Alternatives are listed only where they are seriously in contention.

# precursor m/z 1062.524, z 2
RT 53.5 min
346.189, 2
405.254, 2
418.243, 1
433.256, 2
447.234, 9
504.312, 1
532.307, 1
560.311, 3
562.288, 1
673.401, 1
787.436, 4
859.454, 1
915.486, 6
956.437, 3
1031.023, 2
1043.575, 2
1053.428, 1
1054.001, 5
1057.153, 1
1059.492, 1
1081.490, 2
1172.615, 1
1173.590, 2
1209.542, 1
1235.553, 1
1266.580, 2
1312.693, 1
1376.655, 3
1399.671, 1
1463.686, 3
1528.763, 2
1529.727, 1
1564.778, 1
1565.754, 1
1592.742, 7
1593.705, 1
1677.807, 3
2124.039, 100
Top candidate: VLGYVESGM(+15.99)EQGANLITGGGR
Confidence: very strong
Molecular formula: C89H146N26O32S
Intensity explained: 85%
Cleavages seen: 13 of 20
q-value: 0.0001
Precursor neutral mass: 2123.033 Da
Assignments: y4 at 346.189, y5 at 447.234, y6 at 560.311, y7 at 673.401, y8 at 787.436, y10 at 915.486, y11 at 1043.575, y12 at 1172.615, y14 at 1376.655, y15 at 1463.686, y16 at 1592.742, y19^2 at 956.437, b5 at 532.307, b10 at 1081.490, b11 at 1209.542, b12 at 1266.580, b16 at 1677.807, precursor-NH3^2 at 1054.001, precursor at 2124.039

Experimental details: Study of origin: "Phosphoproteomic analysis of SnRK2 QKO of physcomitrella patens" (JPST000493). Experimental condition: organism: Physcomitrella patens. Digested with trypsin. The instrument was TripleTOF 5600.